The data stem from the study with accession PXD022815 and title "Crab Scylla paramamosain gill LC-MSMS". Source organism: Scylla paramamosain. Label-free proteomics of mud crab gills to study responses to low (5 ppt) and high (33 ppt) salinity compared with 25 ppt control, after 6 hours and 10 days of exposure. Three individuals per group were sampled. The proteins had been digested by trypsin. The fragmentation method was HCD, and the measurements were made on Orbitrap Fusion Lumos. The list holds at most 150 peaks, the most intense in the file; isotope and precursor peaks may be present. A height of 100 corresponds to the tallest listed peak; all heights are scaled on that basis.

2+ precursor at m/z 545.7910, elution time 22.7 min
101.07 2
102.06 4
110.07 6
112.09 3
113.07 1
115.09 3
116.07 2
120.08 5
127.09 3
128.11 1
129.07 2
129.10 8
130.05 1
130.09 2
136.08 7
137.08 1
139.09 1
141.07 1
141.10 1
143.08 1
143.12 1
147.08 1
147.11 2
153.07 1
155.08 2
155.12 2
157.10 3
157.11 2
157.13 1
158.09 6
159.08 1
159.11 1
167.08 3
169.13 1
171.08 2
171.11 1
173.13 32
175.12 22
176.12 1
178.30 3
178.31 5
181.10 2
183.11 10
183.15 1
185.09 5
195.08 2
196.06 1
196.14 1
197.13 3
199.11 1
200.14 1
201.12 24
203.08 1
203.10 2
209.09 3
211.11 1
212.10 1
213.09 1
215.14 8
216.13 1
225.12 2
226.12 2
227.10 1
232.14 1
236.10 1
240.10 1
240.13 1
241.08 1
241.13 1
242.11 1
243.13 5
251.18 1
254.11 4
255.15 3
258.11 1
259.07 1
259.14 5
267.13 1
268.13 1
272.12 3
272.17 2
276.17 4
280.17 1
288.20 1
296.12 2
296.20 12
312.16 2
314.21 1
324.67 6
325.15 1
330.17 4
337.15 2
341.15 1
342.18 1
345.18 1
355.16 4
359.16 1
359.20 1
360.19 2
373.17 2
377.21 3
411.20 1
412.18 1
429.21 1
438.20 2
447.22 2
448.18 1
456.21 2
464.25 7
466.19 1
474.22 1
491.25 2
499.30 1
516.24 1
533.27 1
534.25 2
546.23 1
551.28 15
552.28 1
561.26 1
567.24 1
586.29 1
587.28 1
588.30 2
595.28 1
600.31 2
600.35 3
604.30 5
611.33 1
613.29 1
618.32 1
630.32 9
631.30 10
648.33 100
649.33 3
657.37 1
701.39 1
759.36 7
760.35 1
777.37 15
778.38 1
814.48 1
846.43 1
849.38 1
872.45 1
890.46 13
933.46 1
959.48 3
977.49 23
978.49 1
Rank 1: ISLEPSSTTR
ID confidence: 99%
Modified residues: none
Precursor mass error: +0.8 ppm
Share of listed intensity explained: 72%
Source protein: Calponin-homology (CH) domain-containing protein (O3P69_019218, A0AAW0SWZ8)
Protein positions: 2448-2457
Protein's organism: Scylla paramamosain
Observed mass: 1089.567 Da
Fragment matches:
m/z 175.12: y1
m/z 276.17: y2
m/z 377.21: y3
m/z 464.25: y4
m/z 551.28: y5
m/z 648.33: y6
m/z 324.67: y6++
m/z 777.37: y7
m/z 890.46: y8
m/z 977.49: y9
m/z 201.12: b2
m/z 314.21: b3
m/z 157.11: y1-H2O
m/z 158.09: y1-NH3
m/z 259.14: y2-NH3
m/z 359.20: y3-H2O
m/z 360.19: y3-NH3
m/z 447.22: y4-NH3
m/z 533.27: y5-H2O
m/z 534.25: y5-NH3
m/z 267.13: y5-H2O++
m/z 630.32: y6-H2O
m/z 631.30: y6-NH3
m/z 759.36: y7-H2O
m/z 760.35: y7-NH3
m/z 872.45: y8-H2O
m/z 959.48: y9-H2O
m/z 183.11: b2-H2O
m/z 296.20: b3-H2O
m/z 173.13: a2
m/z 157.10: int. PS-CO
m/z 167.08: int. PS-H2O
m/z 185.09: int. PS
m/z 199.11: int. EP-CO
m/z 203.10: int. TT
m/z 209.09: int. EP-H2O
m/z 215.14: int. LE-CO
m/z 225.12: int. LE-H2O
m/z 227.10: int. EP
m/z 243.13: int. LE
m/z 254.11: int. PSS-H2O
m/z 272.12: int. PSS
m/z 312.16: int. SLE-H2O
m/z 330.17: int. SLE
m/z 373.17: int. PSST
m/z 474.22: int. PSSTT
m/z 102.06: imm(E)
m/z 112.09: imm(R-NH3)
m/z 176.12: y1 13C
m/z 552.28: y5 13C
m/z 649.33: y6 13C
m/z 778.38: y7 13C
m/z 978.49: y9 13C